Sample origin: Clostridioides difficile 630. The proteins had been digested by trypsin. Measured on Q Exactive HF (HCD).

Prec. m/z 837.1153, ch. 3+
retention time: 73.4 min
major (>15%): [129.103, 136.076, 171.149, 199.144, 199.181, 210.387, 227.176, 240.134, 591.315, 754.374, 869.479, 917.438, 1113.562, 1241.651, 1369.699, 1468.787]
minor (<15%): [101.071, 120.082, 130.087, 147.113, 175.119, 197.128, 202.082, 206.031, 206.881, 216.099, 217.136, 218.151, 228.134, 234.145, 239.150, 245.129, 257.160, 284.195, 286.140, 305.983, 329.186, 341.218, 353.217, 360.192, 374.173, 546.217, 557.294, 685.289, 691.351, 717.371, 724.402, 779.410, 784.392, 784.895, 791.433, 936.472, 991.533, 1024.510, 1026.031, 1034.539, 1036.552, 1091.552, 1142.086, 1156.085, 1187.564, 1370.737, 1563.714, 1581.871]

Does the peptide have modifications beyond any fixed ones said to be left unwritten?
No, none.

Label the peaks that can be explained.
147.113 (y(1)), 218.151 (y(2)), 591.315 (y(5)), 754.374 (y(6)), 917.438 (y(7)), 1113.562 (y(9)), 557.294 (y(9)(2+)), 1241.651 (y(10)), 1369.699 (y(11)), 1468.787 (y(12)), 1581.871 (y(13)), 791.433 (y(13)(2+)), 869.479 (y(15)(2+)), 1034.539 (y(18)(2+)), 1091.552 (y(19)(2+)), 1142.086 (y(20)(2+)), 227.176 (b(2)), 129.103 (y(1)-H2O), 130.087 (y(1)-NH3), 329.186 (y(3)-H2O), 1026.031 (y(18)-NH3(2+)), 199.181 (a(2)), 197.128 (internal PV), 202.082 (internal NS), 216.099 (internal TN), 217.136 (internal PF-CO), 228.134 (internal VQ), 245.129 (internal PF), 257.160 (internal QK), 286.140 (internal EGV), 341.218 (internal IVQ), 360.192 (internal PVY), 374.173 (internal PFE), 101.071 (immonium Q), 120.082 (immonium F), 136.076 (immonium Y)

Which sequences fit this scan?
ILTNSNEGVIVQKPVYYPFEAK, probability 0.99

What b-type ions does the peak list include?
b2.

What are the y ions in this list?
y1, y2, y5, y6, y7, y9, y10, y11, y12, y13, y15, y18, y19 and y20.